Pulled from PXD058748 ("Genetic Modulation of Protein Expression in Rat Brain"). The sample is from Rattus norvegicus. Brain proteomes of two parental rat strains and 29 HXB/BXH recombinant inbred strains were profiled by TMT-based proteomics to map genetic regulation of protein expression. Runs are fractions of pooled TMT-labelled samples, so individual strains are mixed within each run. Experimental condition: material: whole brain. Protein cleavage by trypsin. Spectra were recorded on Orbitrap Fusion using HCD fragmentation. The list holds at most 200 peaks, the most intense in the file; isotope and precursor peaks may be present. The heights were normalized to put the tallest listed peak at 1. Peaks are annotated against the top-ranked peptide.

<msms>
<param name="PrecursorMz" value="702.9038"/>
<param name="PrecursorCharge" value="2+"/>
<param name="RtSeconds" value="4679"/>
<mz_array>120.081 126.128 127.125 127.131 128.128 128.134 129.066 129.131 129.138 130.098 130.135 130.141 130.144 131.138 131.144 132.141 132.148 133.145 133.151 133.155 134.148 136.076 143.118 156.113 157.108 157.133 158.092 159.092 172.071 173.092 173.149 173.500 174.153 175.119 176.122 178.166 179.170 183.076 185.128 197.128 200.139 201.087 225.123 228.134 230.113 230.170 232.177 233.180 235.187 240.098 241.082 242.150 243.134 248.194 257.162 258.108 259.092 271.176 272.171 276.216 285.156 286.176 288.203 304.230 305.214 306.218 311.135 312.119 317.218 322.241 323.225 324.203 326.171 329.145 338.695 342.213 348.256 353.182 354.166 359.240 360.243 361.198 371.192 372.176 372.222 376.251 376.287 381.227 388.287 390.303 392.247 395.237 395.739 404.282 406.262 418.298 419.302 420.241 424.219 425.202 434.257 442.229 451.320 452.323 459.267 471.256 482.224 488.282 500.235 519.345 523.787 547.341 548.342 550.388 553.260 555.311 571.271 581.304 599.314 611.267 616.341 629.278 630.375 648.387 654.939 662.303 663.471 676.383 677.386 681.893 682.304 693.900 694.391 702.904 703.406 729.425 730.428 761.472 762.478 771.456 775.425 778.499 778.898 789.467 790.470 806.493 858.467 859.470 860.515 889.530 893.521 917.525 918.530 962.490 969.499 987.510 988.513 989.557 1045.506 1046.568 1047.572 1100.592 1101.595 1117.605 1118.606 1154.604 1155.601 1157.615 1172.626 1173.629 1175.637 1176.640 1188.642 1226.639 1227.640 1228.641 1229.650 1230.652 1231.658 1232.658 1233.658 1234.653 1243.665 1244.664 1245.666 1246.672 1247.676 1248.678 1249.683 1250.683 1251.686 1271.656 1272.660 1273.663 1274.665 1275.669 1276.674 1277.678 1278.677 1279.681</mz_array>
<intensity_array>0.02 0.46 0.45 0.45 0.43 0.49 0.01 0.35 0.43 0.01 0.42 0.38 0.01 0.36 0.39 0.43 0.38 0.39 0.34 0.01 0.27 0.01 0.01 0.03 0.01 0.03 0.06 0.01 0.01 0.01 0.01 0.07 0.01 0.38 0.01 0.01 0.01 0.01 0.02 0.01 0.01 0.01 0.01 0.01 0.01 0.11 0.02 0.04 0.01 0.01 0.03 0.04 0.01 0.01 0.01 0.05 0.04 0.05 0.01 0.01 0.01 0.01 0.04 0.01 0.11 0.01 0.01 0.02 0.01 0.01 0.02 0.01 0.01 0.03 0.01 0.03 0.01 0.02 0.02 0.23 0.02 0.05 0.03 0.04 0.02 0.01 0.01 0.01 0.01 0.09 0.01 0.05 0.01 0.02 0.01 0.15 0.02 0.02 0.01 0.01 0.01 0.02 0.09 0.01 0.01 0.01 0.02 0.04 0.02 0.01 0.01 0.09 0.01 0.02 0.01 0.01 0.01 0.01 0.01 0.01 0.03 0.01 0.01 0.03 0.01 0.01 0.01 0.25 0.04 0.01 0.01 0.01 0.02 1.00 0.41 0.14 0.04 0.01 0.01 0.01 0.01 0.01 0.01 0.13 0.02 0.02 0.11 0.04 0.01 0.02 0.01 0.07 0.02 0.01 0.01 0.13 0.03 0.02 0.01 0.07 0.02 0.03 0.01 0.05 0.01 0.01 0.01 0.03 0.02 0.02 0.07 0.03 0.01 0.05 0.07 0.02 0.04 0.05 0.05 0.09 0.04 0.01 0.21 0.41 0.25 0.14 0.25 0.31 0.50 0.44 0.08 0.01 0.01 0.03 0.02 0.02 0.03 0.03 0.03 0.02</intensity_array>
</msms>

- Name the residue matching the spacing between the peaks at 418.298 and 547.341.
  The two peaks differ by 129.043; this matches glutamate (E), residue mass 129.043.

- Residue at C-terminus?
  R, arginine.

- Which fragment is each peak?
  - 126.128: tag reporter
- 127.125: tag reporter
- 127.131: tag reporter
- 128.128: tag reporter
- 128.134: tag reporter
- 129.131: tag reporter
- 129.138: tag reporter
- 130.135: tag reporter
- 130.141: tag reporter
- 130.144: tag reporter
- 131.138: tag reporter
- 131.144: tag reporter
- 132.141: tag reporter
- 132.148: tag reporter
- 133.145: tag reporter
- 133.151: tag reporter
- 133.155: tag reporter
- 134.148: tag reporter
- 157.108: y_1-H2O+
- 158.092: y_1-NH3+
- 175.119: y_1+
- 176.122: y_1+ iso1
- 271.176: y_2-NH3+
- 288.203: y_2+
- 305.214: tag ion
- 306.218: tag ion iso1
- 311.135: int QEA-H2O
- 329.145: int QEA
- 342.213: y_3-NH3+
- 353.182: int ELQ-H2O
- 354.166: int EEL-H2O
- 359.240: y_3+
- 360.243: y_3+ iso1
- 371.192: int ELQ
- 372.176: int EEL
- 390.303: a_1+
- 418.298: b_1+
- 419.302: b_1+ iso1
- 442.229: int LQEA
- 471.256: y_4-NH3+
- 488.282: y_4+
- 500.235: int EELQ
- 519.345: a_2+
- 547.341: b_2+
- 548.342: b_2+ iso1
- 599.314: y_5-NH3+
- 616.341: y_5+
- 648.387: a_3+
- 676.383: b_3+
- 677.386: b_3+ iso1
- 693.900: p-H2O++
- 694.391: p-NH3++
- 702.904: p++
- 703.406: p++ iso1
- 729.425: y_6+
- 730.428: y_6+ iso1
- 761.472: a_4+
- 762.478: a_4+ iso1
- 771.456: b_4-H2O+
- 789.467: b_4+
- 790.470: b_4+ iso1
- 858.467: y_7+
- 859.470: y_7+ iso1
- 889.530: a_5+
- 917.525: b_5+
- 918.530: b_5+ iso1
- 969.499: y_8-H2O+
- 987.510: y_8+
- 988.513: y_8+ iso1
- 1046.568: b_6+
- 1047.572: b_6+ iso1
- 1117.605: b_7+
- 1118.606: b_7+ iso1

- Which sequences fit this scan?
  1) (+304.21)-IEELQEALR - high

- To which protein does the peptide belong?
  Protein Hook homolog 3 (Hook3, A0A8I5ZWS4), residues 583 to 591.

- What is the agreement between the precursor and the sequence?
  Using the theoretical m/z of 702.9045, one obtains an error of -1.0 ppm.

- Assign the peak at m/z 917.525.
  m/z 917.525 represents b_5+, namely the first 5 residues (IEELQ), charge 1+.